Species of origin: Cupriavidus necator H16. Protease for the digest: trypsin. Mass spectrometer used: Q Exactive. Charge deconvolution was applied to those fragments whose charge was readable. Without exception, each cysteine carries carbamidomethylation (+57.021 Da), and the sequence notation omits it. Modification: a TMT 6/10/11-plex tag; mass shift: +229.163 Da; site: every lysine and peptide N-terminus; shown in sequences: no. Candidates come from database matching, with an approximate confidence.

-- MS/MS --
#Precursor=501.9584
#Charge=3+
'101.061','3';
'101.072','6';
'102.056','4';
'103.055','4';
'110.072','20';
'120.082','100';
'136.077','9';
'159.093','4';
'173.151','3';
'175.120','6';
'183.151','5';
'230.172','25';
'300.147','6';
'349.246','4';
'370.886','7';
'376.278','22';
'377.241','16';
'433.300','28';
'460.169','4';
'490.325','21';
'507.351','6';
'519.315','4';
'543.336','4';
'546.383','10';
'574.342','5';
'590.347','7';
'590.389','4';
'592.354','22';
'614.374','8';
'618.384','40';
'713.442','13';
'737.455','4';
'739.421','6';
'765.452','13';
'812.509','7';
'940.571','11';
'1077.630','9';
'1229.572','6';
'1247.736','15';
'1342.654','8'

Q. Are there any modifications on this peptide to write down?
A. No, none.

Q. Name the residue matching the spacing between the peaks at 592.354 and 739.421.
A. For a gap of 147.067, the match is phenylalanine (F), with residue mass 147.068.

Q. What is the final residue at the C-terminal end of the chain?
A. Residue: lysine (K).

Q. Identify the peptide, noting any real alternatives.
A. FLQFFESK
Confidence in the match: firm

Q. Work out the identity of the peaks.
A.
101.072: Q immonium
102.056: E immonium
120.082: F immonium
230.172: cleaved tag
349.246: a1
376.278: y1
377.241: b1
490.325: b2
574.342: y3-H2O
590.389: a3
592.354: y3
618.384: b3
737.455: a4
739.421: y4
765.452: b4

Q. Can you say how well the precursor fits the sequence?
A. -0.3 ppm, based on a calculated m/z of 501.9586.

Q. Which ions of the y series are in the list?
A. y1, y3 and y4.

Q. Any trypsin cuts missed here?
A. Missed cleavages: none.

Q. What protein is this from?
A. Alanine--tRNA ligase (alaS, Q0K823), residues 10 to 17.